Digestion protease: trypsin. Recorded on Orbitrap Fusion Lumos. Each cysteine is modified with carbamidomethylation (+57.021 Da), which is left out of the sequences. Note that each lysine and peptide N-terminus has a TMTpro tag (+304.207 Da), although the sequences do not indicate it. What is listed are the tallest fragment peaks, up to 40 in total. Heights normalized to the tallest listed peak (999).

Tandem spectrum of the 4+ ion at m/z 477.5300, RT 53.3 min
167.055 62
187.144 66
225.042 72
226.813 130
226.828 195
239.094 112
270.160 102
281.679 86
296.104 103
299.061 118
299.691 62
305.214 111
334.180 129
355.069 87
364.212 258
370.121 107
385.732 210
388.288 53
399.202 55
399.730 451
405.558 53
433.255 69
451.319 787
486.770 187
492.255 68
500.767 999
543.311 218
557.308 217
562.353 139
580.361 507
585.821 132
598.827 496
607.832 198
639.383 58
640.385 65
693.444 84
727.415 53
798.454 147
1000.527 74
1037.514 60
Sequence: RHEAW[Oxidation]ITLEK
ID confidence: good, 90%
Modifications: oxidation on W5; Monoisotopic mass: 1906.0922 Da; Mass error: -0.7 ppm; Share of listed intensity explained: 69%; Bonds covered: 8 of 9; Residues whose order the peaks leave open: R1-H2
Matched peaks:
167.055 62 none
187.144 66 none
225.042 72 none
226.813 130 none
226.828 195 none
239.094 112 none
270.160 102 none
281.679 86 y2-H2O++
296.104 103 none
299.061 118 none
299.691 62 b2++
305.214 111 tag ion
334.180 129 b5+++
355.069 87 none
364.212 258 b3++
370.121 107 none
385.732 210 none
388.288 53 none
399.202 55 none
399.730 451 b4++
405.558 53 b7+++
433.255 69 none
451.319 787 y1
486.770 187 none
492.255 68 b5-NH3++
500.767 999 b5++
543.311 218 none
557.308 217 b6++
562.353 139 y2-H2O
580.361 507 y2
585.821 132 none
598.827 496 b7-H2O++
607.832 198 b7++
639.383 58 none
640.385 65 none
693.444 84 y3
727.415 53 b3
798.454 147 b4
1000.527 74 b5
1037.514 60 none